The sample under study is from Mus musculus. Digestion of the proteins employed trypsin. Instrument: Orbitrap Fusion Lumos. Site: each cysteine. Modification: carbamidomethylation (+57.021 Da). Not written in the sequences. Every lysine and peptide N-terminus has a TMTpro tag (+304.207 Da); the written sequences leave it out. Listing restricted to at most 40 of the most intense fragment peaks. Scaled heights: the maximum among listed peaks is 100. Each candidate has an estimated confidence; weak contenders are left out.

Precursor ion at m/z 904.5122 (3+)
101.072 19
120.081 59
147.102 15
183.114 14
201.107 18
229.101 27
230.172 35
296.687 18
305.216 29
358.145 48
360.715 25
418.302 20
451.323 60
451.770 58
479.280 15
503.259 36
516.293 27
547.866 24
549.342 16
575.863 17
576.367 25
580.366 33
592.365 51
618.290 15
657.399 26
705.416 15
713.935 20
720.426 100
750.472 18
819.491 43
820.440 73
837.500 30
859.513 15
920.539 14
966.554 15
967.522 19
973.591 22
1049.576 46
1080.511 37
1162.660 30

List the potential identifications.
- SSLQVTELLPMEIESGLEK (confident)

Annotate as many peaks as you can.
720.43 -> b4, 451.32 -> y1, 592.37 -> b3, 358.15 -> internal-PME, 1049.58 -> b7, 819.49 -> b5, 580.37 -> y2, 1162.66 -> b8, 837.50 -> y5, 305.22 -> whole tag, 101.07 -> imm. Q, 750.47 -> y4, 479.28 -> b2, 966.55 -> y6, 920.54 -> b6
Further peaks fit a co-eluting peptide: SLAEDFAEQPIKDAVITVPAFFNQAER (4+, m/z 904.49): 503.26 -> y4, 576.37 -> b3, 705.42 -> b4, 820.44 -> b5